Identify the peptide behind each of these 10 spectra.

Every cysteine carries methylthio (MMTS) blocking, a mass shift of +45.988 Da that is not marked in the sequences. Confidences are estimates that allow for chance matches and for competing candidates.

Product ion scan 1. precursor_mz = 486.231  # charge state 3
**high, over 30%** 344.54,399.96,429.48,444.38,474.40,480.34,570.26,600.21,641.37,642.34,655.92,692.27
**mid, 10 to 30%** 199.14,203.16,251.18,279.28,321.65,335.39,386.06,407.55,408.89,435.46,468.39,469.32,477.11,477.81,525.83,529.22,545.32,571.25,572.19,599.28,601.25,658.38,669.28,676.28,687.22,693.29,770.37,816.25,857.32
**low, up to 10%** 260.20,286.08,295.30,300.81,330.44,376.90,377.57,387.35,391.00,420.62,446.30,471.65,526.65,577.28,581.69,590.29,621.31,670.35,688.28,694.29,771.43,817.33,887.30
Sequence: HFEDASEAYFIK
Probability: 0.99
Fragment matches: {"y2": 260.20, "b5++": 300.81, "b6++": 344.54, "a3 or y6++": 386.06, "b7++": 408.89, "y7++": 429.48, "b8++": 444.38, "p-H2O+++": 480.34, "b9++": 525.83, "b4": 529.22, "y4": 570.26, "y4 isotope": 571.25, "b10-H2O++": 590.29, "b10++": 599.28, "b5": 600.21, "b5 isotope": 601.25, "y5": 641.37, "y5 isotope": 642.34, "b11++": 655.92, "b6-H2O": 669.28, "b6-H2O isotope": 670.35, "b6": 687.22, "b6 isotope": 688.28, "y6": 770.37, "y6 isotope": 771.43, "b7": 816.25, "b7 isotope": 817.33, "y7": 857.32, "b8": 887.30}

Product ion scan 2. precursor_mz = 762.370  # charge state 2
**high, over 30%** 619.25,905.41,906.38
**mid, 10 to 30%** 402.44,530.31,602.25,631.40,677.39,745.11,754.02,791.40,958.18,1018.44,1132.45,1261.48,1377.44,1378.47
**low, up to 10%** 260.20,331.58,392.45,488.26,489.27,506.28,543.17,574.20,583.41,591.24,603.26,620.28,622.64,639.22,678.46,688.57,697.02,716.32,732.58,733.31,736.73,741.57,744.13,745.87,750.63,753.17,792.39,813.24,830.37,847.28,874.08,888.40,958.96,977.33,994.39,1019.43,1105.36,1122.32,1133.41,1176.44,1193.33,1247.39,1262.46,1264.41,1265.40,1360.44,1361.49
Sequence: MMENINNFQAAIK
Probability: 0.99
Fragment matches: {"y2": 260.20, "y4": 402.44, "b4-H2O": 488.26, "b4": 506.28, "y5": 530.31, "a5": 591.24, "b5-NH3": 602.25, "b5-NH3 isotope": 603.26, "b5": 619.25, "b5 isotope": 620.28, "y11++": 631.40, "y6": 677.39, "y6 isotope": 678.46, "y12++": 697.02, "b6-NH3": 716.32, "b6": 733.31, "p-H2O++": 753.17, "y7": 791.40, "y7 isotope": 792.39, "b7-NH3": 830.37, "b7": 847.28, "y8-NH3": 888.40, "y8": 905.41, "y8 isotope": 906.38, "b8-NH3": 977.33, "b8": 994.39, "y9": 1018.44, "y9 isotope": 1019.43, "b9-NH3": 1105.36, "b9": 1122.32, "y10": 1132.45, "y10 isotope": 1133.41, "b10-NH3": 1176.44, "b10": 1193.33, "b11-NH3": 1247.39, "y11": 1261.48, "y11 isotope": 1262.46, "b11": 1264.41, "b11 isotope": 1265.40, "b12-NH3": 1360.44, "b12-NH3 isotope": 1361.49, "b12": 1377.44, "b12 isotope": 1378.47}

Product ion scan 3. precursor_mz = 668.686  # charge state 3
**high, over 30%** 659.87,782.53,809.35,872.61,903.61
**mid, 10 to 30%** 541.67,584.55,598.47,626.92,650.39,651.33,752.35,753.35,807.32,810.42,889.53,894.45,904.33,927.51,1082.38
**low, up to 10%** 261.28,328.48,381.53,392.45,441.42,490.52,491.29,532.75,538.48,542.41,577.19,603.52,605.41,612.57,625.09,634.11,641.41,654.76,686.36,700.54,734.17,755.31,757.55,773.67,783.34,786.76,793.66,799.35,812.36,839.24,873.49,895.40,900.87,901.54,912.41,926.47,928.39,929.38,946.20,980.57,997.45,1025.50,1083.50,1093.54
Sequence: VVELPKTEEGLGFNVMGGK
Probability: 0.99
Fragment matches: {"y3": 261.28, "b4": 441.42, "y10++": 490.52, "b5": 538.48, "b10++": 541.67, "b11++": 598.47, "y6": 605.41, "b12++": 626.92, "b13++": 700.54, "y7": 752.35, "y7 isotope": 753.35, "b14++": 757.55, "y15++": 782.53, "b15++": 807.32, "y8": 809.35, "y8 isotope": 810.42, "y16++": 839.24, "b16++": 872.61, "y17-H2O++": 894.45, "y17++": 903.61, "b9": 1025.50, "b10": 1082.38, "b10 isotope": 1083.50}

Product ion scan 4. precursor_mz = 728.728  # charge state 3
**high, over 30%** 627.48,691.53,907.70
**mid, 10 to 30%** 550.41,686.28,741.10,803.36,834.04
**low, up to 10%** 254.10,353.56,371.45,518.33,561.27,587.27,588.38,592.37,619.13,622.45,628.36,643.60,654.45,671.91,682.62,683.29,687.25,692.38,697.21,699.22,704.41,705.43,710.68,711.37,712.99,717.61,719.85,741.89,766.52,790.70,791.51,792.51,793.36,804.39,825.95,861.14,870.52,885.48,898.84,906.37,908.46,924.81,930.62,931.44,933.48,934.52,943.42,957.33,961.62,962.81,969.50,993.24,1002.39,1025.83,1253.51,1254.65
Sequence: [+42.0106]-AASVFSVVQPGPPIEAFALNK
Probability: 0.99
Fragment matches: {"b3-H2O": 254.10, "b5": 518.33, "y10++": 550.41, "b6-H2O": 587.27, "y5": 592.37, "y12++": 627.48, "b7-H2O": 686.28, "b7-H2O isotope": 687.25, "y13++": 691.53, "b7": 704.41, "b7 isotope": 705.43, "y14++": 741.10, "y15++": 790.70, "y7": 792.51, "b8": 803.36, "b8 isotope": 804.39, "y16++": 834.04, "b17++": 870.52, "y17++": 907.70, "b9": 931.44}

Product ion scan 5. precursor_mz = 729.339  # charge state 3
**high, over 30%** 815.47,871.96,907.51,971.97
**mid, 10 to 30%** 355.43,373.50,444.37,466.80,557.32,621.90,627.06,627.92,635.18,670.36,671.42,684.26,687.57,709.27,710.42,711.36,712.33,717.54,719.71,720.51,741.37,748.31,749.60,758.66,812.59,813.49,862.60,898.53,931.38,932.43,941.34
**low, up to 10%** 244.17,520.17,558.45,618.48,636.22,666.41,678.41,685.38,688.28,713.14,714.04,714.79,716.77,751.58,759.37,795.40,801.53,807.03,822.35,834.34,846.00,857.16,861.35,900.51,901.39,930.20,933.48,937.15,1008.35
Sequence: EKEPAEEPDACEAALLAEPK
Probability: 0.99
Fragment matches: {"y2": 244.17, "y4": 444.37, "y5": 557.32, "y5 isotope": 558.45, "y6": 670.36, "y6 isotope": 671.42, "b6": 684.26, "b6 isotope": 685.38, "y13++ or b12++": 687.57, "y7": 741.37, "b14++": 758.66, "b7-H2O or y8-NH3": 795.40, "y8": 812.59, "b15++": 815.47, "b16++": 871.96, "b17-H2O++": 898.53, "y17++": 900.51, "b17++": 907.51, "y9": 941.34, "b18++": 971.97, "b9-NH3": 1008.35}

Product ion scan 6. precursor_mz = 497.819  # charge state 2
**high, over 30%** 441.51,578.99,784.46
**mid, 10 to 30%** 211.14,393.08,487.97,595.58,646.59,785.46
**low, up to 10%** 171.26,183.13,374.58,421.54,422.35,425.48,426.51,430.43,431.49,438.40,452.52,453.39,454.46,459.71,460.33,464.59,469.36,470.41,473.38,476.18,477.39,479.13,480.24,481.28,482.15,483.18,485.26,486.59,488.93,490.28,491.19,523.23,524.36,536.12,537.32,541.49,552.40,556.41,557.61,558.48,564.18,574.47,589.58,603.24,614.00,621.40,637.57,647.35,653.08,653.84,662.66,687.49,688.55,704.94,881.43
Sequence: LPPISIINK
Probability: 0.98
Fragment matches: {"a2": 183.13, "b2": 211.14, "y7++": 393.08, "y8++": 441.51, "b5-H2O": 490.28, "y5-H2O": 556.41, "y5": 574.47, "y6": 687.49, "y7": 784.46, "y7 isotope": 785.46}

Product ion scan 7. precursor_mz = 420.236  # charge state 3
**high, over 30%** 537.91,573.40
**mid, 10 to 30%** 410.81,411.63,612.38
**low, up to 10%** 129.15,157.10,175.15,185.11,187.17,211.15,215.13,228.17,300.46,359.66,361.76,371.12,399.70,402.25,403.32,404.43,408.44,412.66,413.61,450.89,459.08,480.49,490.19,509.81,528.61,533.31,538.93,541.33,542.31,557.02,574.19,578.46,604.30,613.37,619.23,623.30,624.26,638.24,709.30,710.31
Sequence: IADLELAEKEK
Probability: 0.99
Fragment matches: {"a2": 157.10, "b2": 185.11, "y8++": 480.49, "y9++": 537.91, "y10++": 573.40}

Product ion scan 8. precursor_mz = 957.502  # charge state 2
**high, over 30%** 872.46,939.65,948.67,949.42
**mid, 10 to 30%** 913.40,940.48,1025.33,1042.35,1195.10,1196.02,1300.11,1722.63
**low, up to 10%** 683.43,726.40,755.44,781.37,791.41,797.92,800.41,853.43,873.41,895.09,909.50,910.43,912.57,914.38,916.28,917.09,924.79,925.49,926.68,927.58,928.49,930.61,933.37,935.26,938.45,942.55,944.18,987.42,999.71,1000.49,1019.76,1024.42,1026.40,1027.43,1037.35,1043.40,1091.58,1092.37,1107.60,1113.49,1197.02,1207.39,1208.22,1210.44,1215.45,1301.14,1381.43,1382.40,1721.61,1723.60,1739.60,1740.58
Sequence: QRLATEVEDLQLEVDR
Probability: 0.90
Fragment matches: {"b7-NH3": 781.37, "y7": 872.46, "y7 isotope": 873.41, "b8-H2O": 909.50, "b8": 927.58, "b8 isotope": 928.49, "p-H2O++": 948.67, "p-NH3++": 949.42, "y8": 987.42, "b9-H2O": 1024.42, "b9-NH3": 1025.33, "b9-NH3 isotope": 1026.40, "b9": 1042.35, "b9 isotope": 1043.40, "y10": 1215.45, "b15-NH3": 1722.63, "b15-NH3 isotope": 1723.60}

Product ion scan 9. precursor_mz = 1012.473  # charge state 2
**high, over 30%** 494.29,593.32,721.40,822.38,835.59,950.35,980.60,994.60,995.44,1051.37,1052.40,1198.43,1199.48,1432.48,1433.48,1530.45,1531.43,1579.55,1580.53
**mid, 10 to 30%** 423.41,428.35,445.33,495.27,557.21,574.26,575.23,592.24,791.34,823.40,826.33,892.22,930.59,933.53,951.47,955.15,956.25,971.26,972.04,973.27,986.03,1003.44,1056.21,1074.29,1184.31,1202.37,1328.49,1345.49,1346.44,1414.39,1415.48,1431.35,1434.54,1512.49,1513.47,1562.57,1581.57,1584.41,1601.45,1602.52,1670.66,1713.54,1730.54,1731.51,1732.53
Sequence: SGSNVFSM[+15.9949]FTQTQVAEFK
Probability: 0.99
Fragment matches: {"y4": 494.29, "y4 isotope": 495.27, "b6-H2O": 574.26, "b6-NH3 or y5-H2O": 575.23, "b6": 592.24, "y5": 593.32, "y6": 721.40, "y7": 822.38, "y7 isotope": 823.40, "b8": 826.33, "y8": 950.35, "y8 isotope": 951.47, "b9-H2O": 955.15, "b9-NH3": 956.25, "b9": 973.27, "p-H2O++": 1003.44, "y9": 1051.37, "y9 isotope": 1052.40, "b10-H2O": 1056.21, "b10": 1074.29, "b11-H2O": 1184.31, "y10": 1198.43, "y10 isotope": 1199.48, "b11": 1202.37, "y11-NH3": 1328.49, "y11": 1345.49, "y11 isotope": 1346.44, "b13-NH3 or y12-H2O": 1414.39, "b13": 1431.35, "y12": 1432.48, "y12 isotope": 1433.48, "b14-H2O": 1512.49, "b14-H2O isotope": 1513.47, "b14": 1530.45, "b14 isotope": 1531.43, "y13-NH3": 1562.57, "y13": 1579.55, "y13 isotope": 1580.53, "b15": 1601.45, "b15 isotope": 1602.52, "b16-NH3": 1713.54, "b16": 1730.54, "b16 isotope": 1731.51}

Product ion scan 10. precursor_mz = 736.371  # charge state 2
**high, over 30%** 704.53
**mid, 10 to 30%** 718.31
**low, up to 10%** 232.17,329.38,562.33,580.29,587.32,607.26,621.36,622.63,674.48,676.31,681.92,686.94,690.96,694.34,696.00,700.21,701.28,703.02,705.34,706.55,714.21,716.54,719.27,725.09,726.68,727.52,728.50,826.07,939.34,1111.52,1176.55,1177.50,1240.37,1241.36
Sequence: M[+15.9949]KQEPVRPEEGR
Probability: 0.90
Fragment matches: {"p-H2O++": 727.52}

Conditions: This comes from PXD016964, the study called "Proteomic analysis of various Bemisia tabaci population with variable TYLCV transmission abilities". This one is from Bemisia tabaci. Sample conditions: material: whole adult insects; medium: cotton seedlings. The protease here was trypsin. The instrument in this experiment was LTQ Orbitrap Velos. Fragment m/z values are accurate only to about 0.5.